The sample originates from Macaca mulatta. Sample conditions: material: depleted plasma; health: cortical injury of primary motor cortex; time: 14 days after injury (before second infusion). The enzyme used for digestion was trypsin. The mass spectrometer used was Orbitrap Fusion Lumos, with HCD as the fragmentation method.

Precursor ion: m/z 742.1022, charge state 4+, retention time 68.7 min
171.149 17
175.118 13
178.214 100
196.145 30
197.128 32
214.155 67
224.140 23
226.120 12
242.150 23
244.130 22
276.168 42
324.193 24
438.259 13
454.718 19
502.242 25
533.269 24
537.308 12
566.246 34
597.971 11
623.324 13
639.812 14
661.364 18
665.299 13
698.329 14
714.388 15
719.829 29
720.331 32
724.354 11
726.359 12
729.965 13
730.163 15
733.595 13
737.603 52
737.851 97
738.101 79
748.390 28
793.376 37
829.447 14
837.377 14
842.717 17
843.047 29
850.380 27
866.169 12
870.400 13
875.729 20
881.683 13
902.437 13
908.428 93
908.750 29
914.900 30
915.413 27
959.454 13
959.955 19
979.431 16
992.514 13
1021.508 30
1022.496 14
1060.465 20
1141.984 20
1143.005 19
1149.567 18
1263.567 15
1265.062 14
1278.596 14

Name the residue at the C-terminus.
It is arginine (R).

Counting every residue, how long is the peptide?
23 amino acid residues.

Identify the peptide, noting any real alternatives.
{"QIVVDKYYQENFC[Carbamidomethyl]EQIC[Carbamidomethyl]SKQETR": "confident"}

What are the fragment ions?
y1: 175.118
a2: 214.155
b2-H2O: 224.140
b2: 242.150
int. DK: 244.130
y2: 276.168
b3-NH3: 324.193
y7²⁺: 454.718
y4: 533.269
b5-H2O: 537.308
y10²⁺: 639.812
y5: 661.364
y11²⁺: 719.829
y11²⁺ isotope: 720.331
p-H2O⁴⁺: 737.603
p-NH3⁴⁺: 737.851
p-NH3⁴⁺ isotope: 738.101
y6: 748.390
b7-NH3: 829.447
y19³⁺: 842.717
y19³⁺ isotope: 843.047
y13²⁺: 850.380
y20³⁺: 875.729
y7: 908.428
y21³⁺: 908.750
y14²⁺: 914.900
b8-NH3: 992.514
y8: 1021.508
y16²⁺: 1060.465
y17²⁺: 1141.984
y9: 1149.567
y19²⁺: 1263.567
y10: 1278.596

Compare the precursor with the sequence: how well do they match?
Theoretical m/z = 742.1009, thus error = +1.7 ppm.

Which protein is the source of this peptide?
Complement component C6 (C6, F7HG52), residues 77 to 99; number of other genes with the same peptide: 1.